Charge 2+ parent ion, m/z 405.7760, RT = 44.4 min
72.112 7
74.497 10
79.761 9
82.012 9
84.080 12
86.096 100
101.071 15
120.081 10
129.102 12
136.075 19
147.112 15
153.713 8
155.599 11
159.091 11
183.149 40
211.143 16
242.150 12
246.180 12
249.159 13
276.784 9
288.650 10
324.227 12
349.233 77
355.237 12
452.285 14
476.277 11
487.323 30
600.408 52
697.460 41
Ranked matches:
* IPLLQVK, probability 45%
* LPIIQVK, probability 45%
Mass alone cannot separate the I and L versions.
Neutral mass: 809.537 Da
Peak labels, assuming the first: imm(K-17) = 84.080, imm(L/I) = 86.096, imm(Q) = 101.071, y1-18 = 129.102, y1 = 147.112, a2 = 183.149, b2 = 211.143, internal LQ = 242.150, y2 = 246.180, b3 = 324.227, y6^2+ = 349.233, internal PLLQ = 452.285, y4 = 487.323, y5 = 600.408, y6 = 697.460

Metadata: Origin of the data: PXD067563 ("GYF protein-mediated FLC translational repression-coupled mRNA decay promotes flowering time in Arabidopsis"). Species: Arabidopsis thaliana. Sample conditions: material: seedlings; time: 1 week old; genotype: wild type; treatment: GFP-Trap pull-down; extract: GFP-Trap immunoprecipitate, on-bead digest. The protein sample was treated with trypsin for digestion. Instrument: Orbitrap Eclipse (fragmentation by HCD).